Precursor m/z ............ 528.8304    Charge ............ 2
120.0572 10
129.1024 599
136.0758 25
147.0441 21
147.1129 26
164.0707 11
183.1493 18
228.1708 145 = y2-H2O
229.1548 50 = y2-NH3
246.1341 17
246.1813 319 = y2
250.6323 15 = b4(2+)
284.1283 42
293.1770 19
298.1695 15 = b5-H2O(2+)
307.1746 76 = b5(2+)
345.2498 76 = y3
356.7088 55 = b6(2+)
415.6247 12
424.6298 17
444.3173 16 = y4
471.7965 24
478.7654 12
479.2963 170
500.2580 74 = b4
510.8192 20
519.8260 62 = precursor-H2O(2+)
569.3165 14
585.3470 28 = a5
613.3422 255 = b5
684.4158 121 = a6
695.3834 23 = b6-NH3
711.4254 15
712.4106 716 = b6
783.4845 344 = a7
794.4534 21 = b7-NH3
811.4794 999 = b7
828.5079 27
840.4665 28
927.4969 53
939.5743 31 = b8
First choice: RQNTIVVKV, 0.99
Modified residues: none
Formula: C46H85N15O13
Monoisotopic mass: 1055.6451 Da
Precursor mass error: +1.1 ppm
Intensity explained: 74%
Cleavages seen: 5 of 8
Source protein: Protein BANP (BANP, Q8N9N5)
Protein positions: 158-166
Precursor neutral mass: 1055.646 Da
Order not fixed by the main ion series: R1-T4

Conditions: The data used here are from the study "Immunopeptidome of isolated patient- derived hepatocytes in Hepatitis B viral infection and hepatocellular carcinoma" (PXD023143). The sample derives from Homo sapiens. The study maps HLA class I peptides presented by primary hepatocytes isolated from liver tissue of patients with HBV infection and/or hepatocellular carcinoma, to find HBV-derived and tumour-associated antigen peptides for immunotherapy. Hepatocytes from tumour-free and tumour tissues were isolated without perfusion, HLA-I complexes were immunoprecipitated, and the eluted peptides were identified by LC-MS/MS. Enzyme field: none; sample not digested. Acquired on Orbitrap Fusion Lumos with HCD.